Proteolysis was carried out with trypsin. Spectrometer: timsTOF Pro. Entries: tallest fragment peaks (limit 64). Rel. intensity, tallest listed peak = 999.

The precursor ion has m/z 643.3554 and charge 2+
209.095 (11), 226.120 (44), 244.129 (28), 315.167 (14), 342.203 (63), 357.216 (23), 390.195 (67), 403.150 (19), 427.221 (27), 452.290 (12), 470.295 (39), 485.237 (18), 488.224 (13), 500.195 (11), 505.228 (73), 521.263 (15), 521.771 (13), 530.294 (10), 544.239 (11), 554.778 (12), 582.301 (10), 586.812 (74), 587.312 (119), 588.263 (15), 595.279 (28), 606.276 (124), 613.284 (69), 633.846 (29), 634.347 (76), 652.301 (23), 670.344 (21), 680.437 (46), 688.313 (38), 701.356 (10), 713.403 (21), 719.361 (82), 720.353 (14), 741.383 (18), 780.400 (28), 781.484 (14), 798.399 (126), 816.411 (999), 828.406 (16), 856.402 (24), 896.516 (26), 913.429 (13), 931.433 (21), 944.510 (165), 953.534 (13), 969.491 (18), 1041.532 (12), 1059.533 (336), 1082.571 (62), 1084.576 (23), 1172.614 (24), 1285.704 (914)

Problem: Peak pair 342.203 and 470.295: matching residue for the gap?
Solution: Gap 128.092: lysine (K), residue mass 128.095.

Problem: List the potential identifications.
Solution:
#1 LLDKPLTDGEGK: near certain

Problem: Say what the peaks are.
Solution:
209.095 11 none
226.120 44 none
244.129 28 int DK
315.167 14 y3-H2O
342.203 63 b3
357.216 23 int LDK
390.195 67 y4
403.150 19 int TDGE
427.221 27 int PLTD
452.290 12 b4-H2O
470.295 39 b4
485.237 18 none
488.224 13 none
500.195 11 none
505.228 73 y5
521.263 15 y10-H2O(2+)
521.771 13 none
530.294 10 none
544.239 11 none
554.778 12 none
582.301 10 none
586.812 74 y11(2+)
587.312 119 none
588.263 15 y6-H2O
595.279 28 none
606.276 124 y6
613.284 69 int PLTDGE
633.846 29 none
634.347 76 precursor-H2O(2+)
652.301 23 none
670.344 21 none
680.437 46 b6
688.313 38 none
701.356 10 y7-H2O
713.403 21 none
719.361 82 y7
720.353 14 none
741.383 18 none
780.400 28 none
781.484 14 b7
798.399 126 y8-H2O
816.411 999 y8
828.406 16 none
856.402 24 none
896.516 26 b8
913.429 13 none
931.433 21 none
944.510 165 y9
953.534 13 b9
969.491 18 none
1041.532 12 y10-H2O
1059.533 336 y10
1082.571 62 b10
1084.576 23 none
1172.614 24 y11
1285.704 914 precursor

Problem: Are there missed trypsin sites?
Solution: No site was missed.

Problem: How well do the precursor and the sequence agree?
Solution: The theoretical value, m/z 643.3535, yields a relative error of +2.9 ppm.